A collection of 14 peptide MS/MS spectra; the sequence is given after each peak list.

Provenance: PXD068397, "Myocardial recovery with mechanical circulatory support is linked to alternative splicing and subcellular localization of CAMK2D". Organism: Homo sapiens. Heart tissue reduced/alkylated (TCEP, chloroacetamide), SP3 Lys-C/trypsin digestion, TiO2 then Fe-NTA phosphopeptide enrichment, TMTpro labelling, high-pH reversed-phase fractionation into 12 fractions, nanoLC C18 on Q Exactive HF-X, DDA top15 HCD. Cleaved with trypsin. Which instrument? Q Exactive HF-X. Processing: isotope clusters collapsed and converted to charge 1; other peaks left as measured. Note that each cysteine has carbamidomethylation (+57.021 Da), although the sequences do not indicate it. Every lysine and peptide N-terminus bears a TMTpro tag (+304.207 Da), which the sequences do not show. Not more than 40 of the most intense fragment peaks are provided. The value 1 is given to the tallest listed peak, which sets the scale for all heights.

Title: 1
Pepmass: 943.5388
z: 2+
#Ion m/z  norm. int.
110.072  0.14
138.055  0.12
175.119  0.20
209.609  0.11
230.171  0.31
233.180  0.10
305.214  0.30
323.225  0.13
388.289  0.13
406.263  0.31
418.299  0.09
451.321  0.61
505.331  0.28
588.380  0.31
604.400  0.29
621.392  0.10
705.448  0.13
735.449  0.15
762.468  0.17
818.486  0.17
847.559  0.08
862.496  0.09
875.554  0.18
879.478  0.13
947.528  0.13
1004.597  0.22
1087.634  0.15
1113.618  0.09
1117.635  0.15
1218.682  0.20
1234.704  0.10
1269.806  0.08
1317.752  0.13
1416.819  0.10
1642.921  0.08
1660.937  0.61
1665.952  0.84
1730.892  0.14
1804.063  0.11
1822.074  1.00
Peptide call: TVVTGIEM(ox)FHK, probability 0.99
Calculated mass: 1885.0629 Da; From protein: Elongation factor Tu, mitochondrial (TUFM, P49411); Protein's organism: Homo sapiens; Neutral mass: 1885.063 Da
Annotated peaks: 451.32 (y1); 406.26 (b1); 588.38 (y2); 305.21 (cleaved tag); 604.40 (b3); 505.33 (b2); 1004.60 (b7); 1218.68 (y8-CH4SO); 875.55 (b6); 818.49 (y4-CH4SO); 762.47 (b5); 735.45 (y3); 1117.64 (y7-CH4SO); 1087.63 (b8-CH4SO); 110.07 (immonium H); 705.45 (b4); 947.53 (y5-CH4SO); 1317.75 (y9-CH4SO); 1416.82 (y10-CH4SO); 1234.70 (b9-CH4SO); 847.56 (a6)

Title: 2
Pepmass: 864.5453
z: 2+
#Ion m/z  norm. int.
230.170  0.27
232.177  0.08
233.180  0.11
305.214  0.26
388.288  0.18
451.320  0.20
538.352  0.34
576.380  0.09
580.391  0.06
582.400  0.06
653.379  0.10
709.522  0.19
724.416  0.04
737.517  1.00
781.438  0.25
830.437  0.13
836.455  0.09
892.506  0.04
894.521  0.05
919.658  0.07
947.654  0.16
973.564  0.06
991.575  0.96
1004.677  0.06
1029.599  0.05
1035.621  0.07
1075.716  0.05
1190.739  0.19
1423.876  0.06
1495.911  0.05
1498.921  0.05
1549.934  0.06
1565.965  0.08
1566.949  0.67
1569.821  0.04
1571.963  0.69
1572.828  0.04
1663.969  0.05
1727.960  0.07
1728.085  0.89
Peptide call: KPIGADSK, probability 0.99
Calculated mass: 1727.0763 Da; From protein: Four and a half LIM domains protein 1 (FHL1, Q13642); Protein's organism: Homo sapiens; Neutral mass: 1727.076 Da
Annotated peaks: 737.52 (b1); 991.58 (y7); 1728.09 (parent); 538.35 (y2); 305.21 (cleaved tag); 781.44 (y5); 451.32 (y1); 709.52 (a1); 1190.74 (b6); 947.65 (b3); 653.38 (y3); 919.66 (a3); 973.56 (y7-H2O); 1004.68 (b4); 1075.72 (b5); 894.52 (y6); 724.42 (y4)

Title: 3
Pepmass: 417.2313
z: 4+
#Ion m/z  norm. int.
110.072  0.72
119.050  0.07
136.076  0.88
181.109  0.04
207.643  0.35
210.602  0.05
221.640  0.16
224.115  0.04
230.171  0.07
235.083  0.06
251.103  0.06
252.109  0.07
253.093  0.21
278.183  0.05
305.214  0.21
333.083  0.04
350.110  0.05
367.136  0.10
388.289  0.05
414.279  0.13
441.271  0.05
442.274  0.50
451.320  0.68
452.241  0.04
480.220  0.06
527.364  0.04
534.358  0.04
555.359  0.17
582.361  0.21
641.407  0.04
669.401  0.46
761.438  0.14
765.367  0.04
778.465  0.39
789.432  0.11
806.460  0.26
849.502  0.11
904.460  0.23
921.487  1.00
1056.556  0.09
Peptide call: HLNHDYMK, probability 0.99
Calculated mass: 1664.8954 Da; From protein: Protein Niban 1 (NIBAN1, Q9BZQ8); Protein's organism: Homo sapiens; Neutral mass: 1664.896 Da
Annotated peaks: 921.49 (b5); 136.08 (immonium Y); 110.07 (immonium H); 451.32 (y1); 442.27 (b1); 669.40 (b3); 778.47 (a4); 806.46 (b4); 904.46 (b5-NH3); 253.09 (internal HD); 305.21 (cleaved tag); 582.36 (y2); 555.36 (b2); 221.64 (b1^2); 414.28 (a1); 789.43 (b4-NH3); 367.14 (internal NHD); 252.11 (internal NH); 480.22 (internal LNHD); 278.18 (b2^2); 641.41 (a3); 224.12 (internal NH-CO); 452.24 (b5-H2O^2); 527.36 (a2)

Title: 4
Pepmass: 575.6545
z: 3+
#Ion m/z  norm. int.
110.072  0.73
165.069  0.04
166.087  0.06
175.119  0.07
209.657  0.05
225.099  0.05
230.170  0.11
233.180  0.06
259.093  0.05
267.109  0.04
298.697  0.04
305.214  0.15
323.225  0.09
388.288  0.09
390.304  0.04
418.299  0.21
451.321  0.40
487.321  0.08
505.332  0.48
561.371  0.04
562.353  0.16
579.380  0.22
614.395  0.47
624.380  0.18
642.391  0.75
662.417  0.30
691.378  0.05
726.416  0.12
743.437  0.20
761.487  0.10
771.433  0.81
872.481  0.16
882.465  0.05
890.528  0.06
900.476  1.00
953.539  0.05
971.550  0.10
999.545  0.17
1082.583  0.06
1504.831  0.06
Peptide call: LSHEEVM(ox)QK, probability 0.99
Calculated mass: 1723.9424 Da; From protein: Required for meiotic nuclear division protein 1 homolog (RMND1, Q9NWS8); Protein's organism: Homo sapiens; Neutral mass: 1723.942 Da
Annotated peaks: 900.48 (b5); 771.43 (b4); 642.39 (b3); 110.07 (immonium H); 505.33 (b2); 614.40 (a3); 451.32 (y1); 662.42 (y3-CH4SO); 579.38 (y2); 418.30 (b1); 743.44 (a4); 624.38 (b3-H2O); 999.55 (b6); 872.48 (a5); 562.35 (y2-NH3); 305.21 (cleaved tag); 726.42 (y3); 971.55 (a6); 761.49 (y4-CH4SO); 487.32 (b2-H2O); 1082.58 (b7-CH4SO); 890.53 (y5-CH4SO); 882.47 (b5-H2O); 259.09 (internal EE); 225.10 (internal SH); 390.30 (a1); 267.11 (internal HE); 561.37 (y2-H2O)

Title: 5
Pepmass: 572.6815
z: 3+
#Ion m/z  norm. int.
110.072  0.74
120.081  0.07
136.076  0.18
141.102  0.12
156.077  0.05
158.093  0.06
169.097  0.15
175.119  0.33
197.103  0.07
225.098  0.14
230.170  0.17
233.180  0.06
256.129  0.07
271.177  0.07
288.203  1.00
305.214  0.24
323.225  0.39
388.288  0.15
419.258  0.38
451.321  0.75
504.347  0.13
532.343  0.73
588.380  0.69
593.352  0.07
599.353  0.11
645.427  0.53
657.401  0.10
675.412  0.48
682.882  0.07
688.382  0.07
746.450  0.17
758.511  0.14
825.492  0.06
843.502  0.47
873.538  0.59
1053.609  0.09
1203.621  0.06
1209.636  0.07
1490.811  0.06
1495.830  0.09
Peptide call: NLLLDPASHK, probability 0.99
Calculated mass: 1715.0227 Da; From protein: Microtubule-associated protein 1S (MAP1S, Q66K74); Protein's organism: Homo sapiens; Neutral mass: 1715.023 Da
Annotated peaks: 451.32 (y1); 110.07 (immonium H); 532.34 (b2); 588.38 (y2); 873.54 (b5); 645.43 (b3); 675.41 (y3); 843.50 (y5); 419.26 (b1); 305.21 (cleaved tag); 746.45 (y4); 169.10 (internal PA); 225.10 (internal SH); 758.51 (b4); 504.35 (a2); 141.10 (internal PA-CO); 657.40 (y3-H2O); 1053.61 (y7-H2O); 197.10 (internal SH-CO); 256.13 (internal PAS); 825.49 (y5-H2O)

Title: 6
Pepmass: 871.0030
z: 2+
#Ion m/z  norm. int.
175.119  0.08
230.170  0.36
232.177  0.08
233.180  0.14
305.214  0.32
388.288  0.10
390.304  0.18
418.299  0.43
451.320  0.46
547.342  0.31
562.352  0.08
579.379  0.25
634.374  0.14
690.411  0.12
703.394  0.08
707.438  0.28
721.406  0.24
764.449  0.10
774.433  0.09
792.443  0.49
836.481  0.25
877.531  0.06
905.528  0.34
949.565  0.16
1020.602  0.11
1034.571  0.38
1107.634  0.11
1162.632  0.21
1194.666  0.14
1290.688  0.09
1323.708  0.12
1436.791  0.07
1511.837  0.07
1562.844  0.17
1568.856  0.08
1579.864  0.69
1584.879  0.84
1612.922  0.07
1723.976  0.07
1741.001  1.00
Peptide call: LESSALEQQK, probability 0.99
Calculated mass: 1739.9915 Da; From protein: Unconventional myosin-XVIIIb (MYO18B, Q8IUG5); Protein's organism: Homo sapiens; Neutral mass: 1739.991 Da
Annotated peaks: 1741.00 (parent); 792.44 (b5); 451.32 (y1); 418.30 (b1); 1034.57 (b7); 905.53 (b6); 305.21 (cleaved tag); 547.34 (b2); 707.44 (y3); 836.48 (y4); 579.38 (y2); 721.41 (b4); 1162.63 (b8); 390.30 (a1); 949.57 (y5); 634.37 (b3); 1194.67 (y8); 690.41 (y3-NH3); 1323.71 (y9); 1020.60 (y6); 1107.63 (y7); 764.45 (a5); 1290.69 (b9); 774.43 (b5-H2O); 703.39 (b4-H2O); 562.35 (y2-NH3); 877.53 (a6)

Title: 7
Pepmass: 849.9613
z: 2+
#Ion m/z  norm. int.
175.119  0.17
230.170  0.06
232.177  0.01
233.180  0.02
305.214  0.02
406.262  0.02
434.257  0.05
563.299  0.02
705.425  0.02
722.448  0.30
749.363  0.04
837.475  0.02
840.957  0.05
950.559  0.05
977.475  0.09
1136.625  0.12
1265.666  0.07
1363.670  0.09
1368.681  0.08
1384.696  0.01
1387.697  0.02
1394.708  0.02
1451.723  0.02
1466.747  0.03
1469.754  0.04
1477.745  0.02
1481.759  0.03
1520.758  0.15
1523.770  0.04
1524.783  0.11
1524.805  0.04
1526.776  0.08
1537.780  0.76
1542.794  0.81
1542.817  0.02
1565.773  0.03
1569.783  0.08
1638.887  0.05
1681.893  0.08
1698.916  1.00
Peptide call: EEGELDKDR, probability 0.99
Calculated mass: 1697.9081 Da; From protein: Titin (TTN, Q8WZ42); Protein's organism: Homo sapiens; Neutral mass: 1697.908 Da
Annotated peaks: 1698.92 (parent); 722.45 (y3); 175.12 (y1); 1136.63 (y7); 977.48 (b6); 1265.67 (y8); 840.96 (parent-H2O^2); 950.56 (y5); 434.26 (b1); 1524.81 (b8); 749.36 (b4); 563.30 (b2); 305.21 (cleaved tag); 837.48 (y4); 705.43 (y3-NH3); 406.26 (a1)

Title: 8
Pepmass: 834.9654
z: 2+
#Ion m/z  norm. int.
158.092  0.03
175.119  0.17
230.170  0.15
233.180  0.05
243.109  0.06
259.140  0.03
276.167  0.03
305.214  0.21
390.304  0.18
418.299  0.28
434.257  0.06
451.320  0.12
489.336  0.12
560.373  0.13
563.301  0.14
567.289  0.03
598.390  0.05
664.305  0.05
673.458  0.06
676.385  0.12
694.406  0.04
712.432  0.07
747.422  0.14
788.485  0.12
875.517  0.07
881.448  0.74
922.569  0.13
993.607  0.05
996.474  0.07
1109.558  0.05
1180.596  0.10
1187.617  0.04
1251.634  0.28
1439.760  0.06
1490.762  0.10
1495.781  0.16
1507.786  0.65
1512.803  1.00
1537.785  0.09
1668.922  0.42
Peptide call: IAAIDSLNQYTR, probability 0.99
Calculated mass: 1667.9167 Da; From protein: Kynurenine--oxoglutarate transaminase 3 (KYAT3, Q6YP21); Protein's organism: Homo sapiens; Neutral mass: 1667.916 Da
Annotated peaks: 881.45 (y7); 1668.92 (parent); 418.30 (b1); 1251.63 (y11); 305.21 (cleaved tag); 390.30 (a1); 175.12 (y1); 560.37 (b3); 788.49 (b5); 489.34 (b2); 1180.60 (y10); 875.52 (b6); 996.47 (y8); 673.46 (b4); 1109.56 (y9); 664.31 (y5-NH3); 567.29 (y4); 158.09 (y1-NH3); 259.14 (y2-NH3); 276.17 (y2)

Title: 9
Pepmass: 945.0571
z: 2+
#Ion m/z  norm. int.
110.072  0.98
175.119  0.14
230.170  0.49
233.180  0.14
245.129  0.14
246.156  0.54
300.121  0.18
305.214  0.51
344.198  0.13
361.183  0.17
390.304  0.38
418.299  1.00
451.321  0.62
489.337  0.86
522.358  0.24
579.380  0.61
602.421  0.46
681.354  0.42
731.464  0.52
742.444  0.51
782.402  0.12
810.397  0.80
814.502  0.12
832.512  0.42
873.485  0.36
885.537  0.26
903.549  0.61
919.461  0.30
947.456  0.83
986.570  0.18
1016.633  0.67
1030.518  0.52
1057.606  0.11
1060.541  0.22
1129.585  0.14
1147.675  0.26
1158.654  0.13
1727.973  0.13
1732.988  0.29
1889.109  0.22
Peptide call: LALETALMYGAK, probability 0.99
Calculated mass: 1888.0989 Da; From protein: Coagulation factor XIII A chain (F13A1, P00488); Protein's organism: Homo sapiens; Neutral mass: 1888.100 Da
Annotated peaks: 418.30 (b1); 489.34 (b2); 1016.63 (b7); 451.32 (y1); 579.38 (y3); 903.55 (b6); 731.46 (b4); 742.44 (y4); 305.21 (cleaved tag); 602.42 (b3); 832.51 (b5); 390.30 (a1); 873.49 (y5); 885.54 (b6-H2O); 1147.68 (b8); 522.36 (y2); 1889.11 (parent); 986.57 (y6); 1158.65 (y8); 814.50 (b5-H2O); 1057.61 (y7)

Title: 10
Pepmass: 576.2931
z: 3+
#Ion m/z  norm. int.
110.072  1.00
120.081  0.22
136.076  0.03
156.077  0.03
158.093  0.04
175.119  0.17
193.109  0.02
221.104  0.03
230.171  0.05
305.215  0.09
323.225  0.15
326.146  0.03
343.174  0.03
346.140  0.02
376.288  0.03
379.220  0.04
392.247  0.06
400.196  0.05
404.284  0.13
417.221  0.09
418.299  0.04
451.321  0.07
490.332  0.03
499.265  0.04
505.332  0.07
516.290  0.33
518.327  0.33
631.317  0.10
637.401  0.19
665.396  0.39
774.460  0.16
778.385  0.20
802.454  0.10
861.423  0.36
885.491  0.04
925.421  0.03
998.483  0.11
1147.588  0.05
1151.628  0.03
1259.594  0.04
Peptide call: VNFHM(ox)FDVGGQR, probability 0.99
Calculated mass: 1725.8582 Da; Neutral mass: 1725.857 Da
Annotated peaks: 110.07 (immonium H); 665.40 (b3); 861.42 (y8-CH4SO); 516.29 (y5); 518.33 (b2); 120.08 (immonium F); 778.39 (y7); 637.40 (a3); 175.12 (y1); 774.46 (a4); 404.28 (b1); 998.48 (y9-CH4SO); 802.45 (b4); 631.32 (y6); 305.22 (cleaved tag); 417.22 (y4); 400.20 (y4-NH3); 1147.59 (b7-CH4SO); 885.49 (b5-CH4SO); 499.27 (y5-NH3); 158.09 (y1-NH3); 1259.59 (y11-CH4SO); 343.17 (y3-NH3); 376.29 (a1); 490.33 (a2); 925.42 (y8)

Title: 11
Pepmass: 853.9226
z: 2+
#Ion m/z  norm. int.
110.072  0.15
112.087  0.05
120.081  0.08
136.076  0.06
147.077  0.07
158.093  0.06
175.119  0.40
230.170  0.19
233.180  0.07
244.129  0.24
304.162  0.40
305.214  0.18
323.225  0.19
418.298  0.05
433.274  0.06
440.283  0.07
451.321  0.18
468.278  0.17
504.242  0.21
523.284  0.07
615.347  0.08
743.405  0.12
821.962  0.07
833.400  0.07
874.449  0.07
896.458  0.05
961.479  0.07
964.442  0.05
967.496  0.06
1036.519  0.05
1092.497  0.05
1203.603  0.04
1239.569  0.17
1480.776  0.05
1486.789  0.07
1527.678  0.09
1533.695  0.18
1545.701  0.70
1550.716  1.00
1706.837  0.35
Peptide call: YFQMSLEAEER, probability 0.99
Calculated mass: 1705.8306 Da; From protein: Laminin subunit beta-1 (LAMB1, P07942); Protein's organism: Homo sapiens; Neutral mass: 1705.831 Da
Annotated peaks: 175.12 (y1); 304.16 (y2); 1706.84 (parent); 504.24 (y4); 305.21 (cleaved tag); 1239.57 (y10); 468.28 (b1); 743.41 (b3); 120.08 (immonium F); 615.35 (b2); 961.48 (b5); 440.28 (a1); 833.40 (y7); 874.45 (b4); 136.08 (immonium Y); 158.09 (y1-NH3); 964.44 (y8); 112.09 (immonium R-NH3); 1092.50 (y9); 1203.60 (b7)

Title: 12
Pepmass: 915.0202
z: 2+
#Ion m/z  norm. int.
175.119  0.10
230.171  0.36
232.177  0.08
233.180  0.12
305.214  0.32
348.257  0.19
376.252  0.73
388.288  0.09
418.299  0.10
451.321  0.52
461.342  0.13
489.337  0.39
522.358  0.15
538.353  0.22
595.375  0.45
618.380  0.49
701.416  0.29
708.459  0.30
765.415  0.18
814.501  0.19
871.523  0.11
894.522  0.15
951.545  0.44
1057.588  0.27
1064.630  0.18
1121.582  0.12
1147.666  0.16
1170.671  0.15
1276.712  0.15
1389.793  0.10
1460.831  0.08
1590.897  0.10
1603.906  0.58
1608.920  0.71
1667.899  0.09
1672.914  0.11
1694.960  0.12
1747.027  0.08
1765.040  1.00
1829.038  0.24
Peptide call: AIEM(ox)LGGELGSK, probability 0.99
Calculated mass: 1828.0261 Da; From protein: Fumarate hydratase, mitochondrial (FH, P07954); Protein's organism: Homo sapiens; Neutral mass: 1828.026 Da
Annotated peaks: 376.25 (b1); 451.32 (y1); 618.38 (b3); 595.38 (y3); 951.55 (y7); 489.34 (b2); 305.21 (cleaved tag); 708.46 (y4); 701.42 (b4-CH4SO); 1057.59 (b8-CH4SO); 1829.04 (parent); 538.35 (y2); 814.50 (b5-CH4SO); 348.26 (a1); 1064.63 (y8); 765.42 (b4); 1147.67 (y9-CH4SO); 1276.71 (y10-CH4SO); 1170.67 (b9-CH4SO); 894.52 (y6); 461.34 (a2); 1121.58 (b8); 871.52 (b6-CH4SO); 1389.79 (y11-CH4SO)

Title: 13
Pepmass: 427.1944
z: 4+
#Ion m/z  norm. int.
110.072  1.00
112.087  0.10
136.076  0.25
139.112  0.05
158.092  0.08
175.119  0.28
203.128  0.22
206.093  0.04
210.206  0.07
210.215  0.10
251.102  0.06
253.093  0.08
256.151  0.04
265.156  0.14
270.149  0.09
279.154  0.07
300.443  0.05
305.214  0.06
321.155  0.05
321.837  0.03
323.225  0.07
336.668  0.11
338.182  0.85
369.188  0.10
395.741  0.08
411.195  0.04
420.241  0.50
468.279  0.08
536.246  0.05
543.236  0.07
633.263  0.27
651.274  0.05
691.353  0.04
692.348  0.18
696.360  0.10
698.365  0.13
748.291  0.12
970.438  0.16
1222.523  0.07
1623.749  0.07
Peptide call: DHDYRDM(ox)DYR, probability 0.99
Calculated mass: 1704.7487 Da; From protein: RNA-binding protein 10 (RBM10, P98175); Protein's organism: Homo sapiens; Neutral mass: 1704.748 Da
Annotated peaks: 110.07 (immonium H); 338.18 (y2); 420.24 (b1); 175.12 (y1); 136.08 (immonium Y); 970.44 (y7-CH4SO); 336.67 (b3^2); 112.09 (immonium R-NH3); 270.15 (b2-H2O^2); 158.09 (y1-NH3); 253.09 (internal HD); 279.15 (b2^2); 1222.52 (y9-CH4SO); 305.21 (cleaved tag); 321.16 (y2-NH3); 651.27 (y5-CH4SO); 536.25 (y4-CH4SO); 411.20 (parent-CH4SO^4)

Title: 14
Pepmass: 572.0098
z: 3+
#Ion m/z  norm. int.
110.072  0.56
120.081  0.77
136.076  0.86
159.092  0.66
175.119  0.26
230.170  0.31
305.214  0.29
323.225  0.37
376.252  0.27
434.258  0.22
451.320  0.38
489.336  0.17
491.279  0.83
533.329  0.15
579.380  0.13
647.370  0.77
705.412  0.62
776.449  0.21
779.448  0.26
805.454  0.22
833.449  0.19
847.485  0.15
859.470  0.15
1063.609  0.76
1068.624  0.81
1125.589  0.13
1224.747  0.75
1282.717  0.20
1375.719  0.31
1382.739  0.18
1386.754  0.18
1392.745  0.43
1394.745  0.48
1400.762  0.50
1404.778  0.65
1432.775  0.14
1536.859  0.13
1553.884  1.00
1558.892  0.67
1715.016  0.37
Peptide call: ADLRDLFQK, probability 0.90
Calculated mass: 1713.0070 Da; From protein: Carnitine O-palmitoyltransferase 1, muscle isoform (CPT1B, Q92523); Protein's organism: Homo sapiens; Neutral mass: 1713.008 Da
Annotated peaks: 491.28 (b2); 120.08 (immonium F); 451.32 (y1); 305.21 (cleaved tag); 376.25 (b1); 579.38 (y2)